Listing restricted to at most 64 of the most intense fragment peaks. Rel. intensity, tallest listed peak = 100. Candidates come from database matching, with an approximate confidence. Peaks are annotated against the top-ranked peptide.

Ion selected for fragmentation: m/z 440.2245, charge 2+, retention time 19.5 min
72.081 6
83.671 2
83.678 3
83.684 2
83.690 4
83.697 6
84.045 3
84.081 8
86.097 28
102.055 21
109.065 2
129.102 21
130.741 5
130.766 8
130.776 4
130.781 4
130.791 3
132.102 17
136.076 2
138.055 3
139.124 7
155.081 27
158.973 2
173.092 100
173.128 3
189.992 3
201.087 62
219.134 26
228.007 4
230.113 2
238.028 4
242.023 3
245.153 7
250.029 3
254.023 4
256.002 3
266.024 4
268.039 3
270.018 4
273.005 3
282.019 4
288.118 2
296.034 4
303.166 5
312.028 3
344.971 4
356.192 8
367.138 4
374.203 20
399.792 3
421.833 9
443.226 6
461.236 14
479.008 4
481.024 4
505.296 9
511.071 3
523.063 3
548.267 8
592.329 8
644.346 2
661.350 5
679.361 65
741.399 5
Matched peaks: y1 +I = 132.102 | y2 +S = 219.134 | y5 +KAS = 505.296 | y6 +S = 592.329 | y7 +S = 679.361 | b2 +AE = 201.087 | b3 +S = 288.118 | y7-H2O = 661.350 | a2 = 173.092 | internal SSK = 303.166 | internal SSKA = 374.203 | imm. E-H2O = 84.045 | imm. K-NH3 = 84.081 | imm. L/I = 86.097 | imm. E = 102.055
Peptide: AESSKASSI
Reliability: 98%
Mods: none; Theoretical neutral mass: 878.4345 Da; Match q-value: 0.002; Source protein: CAP-Gly domain-containing linker protein 1 (CLIP1, P30622); Location: 813-821; Order not shown by the fragments: A1-E2, K5-S7

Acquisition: Taxon: Homo sapiens. Experimental condition: material: lung tumor tissue; clinical group: non-small cell lung carcinoma; extract: MHC class I immunoprecipitation (W6/32), eluted peptides. No protease step here; the peptides were measured undigested. Instrument = orbitrap.